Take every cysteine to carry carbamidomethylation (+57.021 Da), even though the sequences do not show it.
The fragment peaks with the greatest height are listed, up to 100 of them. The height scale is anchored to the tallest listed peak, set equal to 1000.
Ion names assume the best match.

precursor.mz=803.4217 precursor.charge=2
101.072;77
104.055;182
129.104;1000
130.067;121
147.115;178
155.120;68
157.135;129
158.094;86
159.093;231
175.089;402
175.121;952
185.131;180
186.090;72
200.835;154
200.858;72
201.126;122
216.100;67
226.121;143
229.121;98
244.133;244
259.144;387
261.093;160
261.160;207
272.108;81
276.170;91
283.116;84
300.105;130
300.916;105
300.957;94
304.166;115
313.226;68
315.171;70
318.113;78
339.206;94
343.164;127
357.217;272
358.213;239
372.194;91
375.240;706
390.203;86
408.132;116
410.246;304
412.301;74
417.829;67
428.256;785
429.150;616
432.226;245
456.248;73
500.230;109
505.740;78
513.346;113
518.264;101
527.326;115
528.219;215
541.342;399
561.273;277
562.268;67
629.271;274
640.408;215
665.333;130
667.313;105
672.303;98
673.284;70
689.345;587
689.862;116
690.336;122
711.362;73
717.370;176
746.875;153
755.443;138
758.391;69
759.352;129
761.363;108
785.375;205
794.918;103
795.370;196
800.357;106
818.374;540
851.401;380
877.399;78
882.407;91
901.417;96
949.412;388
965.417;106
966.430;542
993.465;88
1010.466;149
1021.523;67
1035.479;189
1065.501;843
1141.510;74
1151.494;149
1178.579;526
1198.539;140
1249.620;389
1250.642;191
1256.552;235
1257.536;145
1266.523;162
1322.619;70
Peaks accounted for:
147.115: y1 +K
261.160: y2 +N
390.203: y3 +E
518.264: y4 +Q
665.333: y5 +F
851.401: y7 +GE
966.430: y8 +D
1065.501: y9 +V
1178.579: y10 +I
1249.620: y11 +A
746.875: y13^2+ +DK
229.121: b2 +ID
357.217: b3 +K
428.256: b4 +A
541.342: b5 +I
640.408: b6 +V
755.443: b7 +D
129.104: y1-H2O
244.133: y2-NH3
372.194: y3-H2O
339.206: b3-H2O
410.246: b4-H2O
201.126: a2
513.346: a5
313.226: internal-KAI
315.171: internal-DKA
101.072: Q immonium
Assignment: IDKAIVDGEFQENK [0.99]
Modified residues: none | Monoisotopic mass: 1604.8046 Da | Error: +15.1 ppm | Explained intensity: 37% | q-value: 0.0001 | Measured neutral mass: 1604.829 Da | Order not fixed by the main ion series: G8-E9
Probable second peptide in the scan: IGETHEGASQM[Oxidation]DWMEQEQER, 3+, precursor 803.01. Ions: y1 175.121, y2 304.166, y3 432.226, y4 561.273, b6 667.313, b8 795.370, y6 818.374, b9 882.407, y7 949.412, b10 1010.466

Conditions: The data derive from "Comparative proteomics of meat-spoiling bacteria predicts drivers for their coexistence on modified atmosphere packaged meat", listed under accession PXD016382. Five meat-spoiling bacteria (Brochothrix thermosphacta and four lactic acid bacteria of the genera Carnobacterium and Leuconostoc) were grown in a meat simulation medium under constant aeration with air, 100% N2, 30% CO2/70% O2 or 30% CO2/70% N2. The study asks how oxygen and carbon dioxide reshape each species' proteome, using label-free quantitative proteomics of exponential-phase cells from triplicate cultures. The proteins underwent trypsin digestion. Acquisition details: instrument Q Exactive HF-X, fragmentation HCD.